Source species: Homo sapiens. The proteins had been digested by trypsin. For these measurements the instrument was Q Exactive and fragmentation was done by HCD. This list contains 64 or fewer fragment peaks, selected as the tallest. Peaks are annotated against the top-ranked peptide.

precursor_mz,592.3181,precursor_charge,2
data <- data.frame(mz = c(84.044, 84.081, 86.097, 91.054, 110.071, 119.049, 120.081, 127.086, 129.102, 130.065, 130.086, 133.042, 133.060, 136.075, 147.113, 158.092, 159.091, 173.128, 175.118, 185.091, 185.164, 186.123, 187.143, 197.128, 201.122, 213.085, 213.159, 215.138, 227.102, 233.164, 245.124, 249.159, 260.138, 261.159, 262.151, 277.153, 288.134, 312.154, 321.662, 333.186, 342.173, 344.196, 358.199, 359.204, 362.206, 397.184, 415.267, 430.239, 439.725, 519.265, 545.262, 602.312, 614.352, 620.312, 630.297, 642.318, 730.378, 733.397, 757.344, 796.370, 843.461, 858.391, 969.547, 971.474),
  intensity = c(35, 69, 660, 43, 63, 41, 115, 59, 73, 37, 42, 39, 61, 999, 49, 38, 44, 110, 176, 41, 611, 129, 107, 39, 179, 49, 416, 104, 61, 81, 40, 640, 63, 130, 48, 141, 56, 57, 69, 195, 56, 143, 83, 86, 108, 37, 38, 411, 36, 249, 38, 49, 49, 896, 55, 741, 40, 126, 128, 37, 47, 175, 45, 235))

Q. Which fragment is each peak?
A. 175.118 -> y1, 262.151 -> y2, 359.204 -> y3, 430.239 -> y4, 545.262 -> y5, 642.318 -> y6, 321.662 -> y6(2+), 757.344 -> y7, 858.391 -> y8, 971.474 -> y9, 213.159 -> b2, 158.092 -> y1-NH3, 245.124 -> y2-NH3, 342.173 -> y3-NH3, 185.164 -> a2, 86.097 -> Imm-L/I

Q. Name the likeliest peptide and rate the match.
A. LVLTDPDAPSR 0.99